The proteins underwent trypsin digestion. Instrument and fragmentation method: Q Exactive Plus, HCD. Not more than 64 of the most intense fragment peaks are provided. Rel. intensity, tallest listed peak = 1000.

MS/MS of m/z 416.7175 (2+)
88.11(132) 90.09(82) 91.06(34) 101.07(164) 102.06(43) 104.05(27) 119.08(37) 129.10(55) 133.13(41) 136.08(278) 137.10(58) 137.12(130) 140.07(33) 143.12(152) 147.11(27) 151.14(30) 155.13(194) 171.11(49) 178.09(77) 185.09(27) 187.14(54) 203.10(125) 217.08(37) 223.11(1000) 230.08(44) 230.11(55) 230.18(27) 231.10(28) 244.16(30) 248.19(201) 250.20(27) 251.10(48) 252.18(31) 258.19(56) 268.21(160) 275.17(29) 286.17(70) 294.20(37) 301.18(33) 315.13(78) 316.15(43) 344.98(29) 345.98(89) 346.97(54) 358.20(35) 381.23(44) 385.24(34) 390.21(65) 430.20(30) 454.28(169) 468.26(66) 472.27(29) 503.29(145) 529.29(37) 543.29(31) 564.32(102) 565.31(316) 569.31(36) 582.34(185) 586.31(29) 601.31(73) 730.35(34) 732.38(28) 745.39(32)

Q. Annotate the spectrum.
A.
- 101.07: Imm-Q
- 102.06: Imm-E
- 136.08: Imm-Y
- 137.12: y1-H2O
- 155.13: y1
- 223.11: a2
- 250.20: y2-H2O
- 251.10: b2
- 268.21: y2
- 315.13: int(QGE)
- 454.28: y4
- 564.32: y5-H2O
- 565.31: y5-NH3
- 582.34: y5
- 745.39: y6

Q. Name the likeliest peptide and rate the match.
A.
1. SYQGELK(+8.01) (confidence 0.99)

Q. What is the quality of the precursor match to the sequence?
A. The calculated m/z equals 416.7182; accordingly, the error equals -1.6 ppm.

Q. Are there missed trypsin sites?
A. The peptide contains none.

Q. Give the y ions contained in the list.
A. y1, y2, y4, y5 and y6.

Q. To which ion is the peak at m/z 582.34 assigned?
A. m/z 582.34 corresponds to y5, i.e. the last 5 residues (QGELK), charge 1+.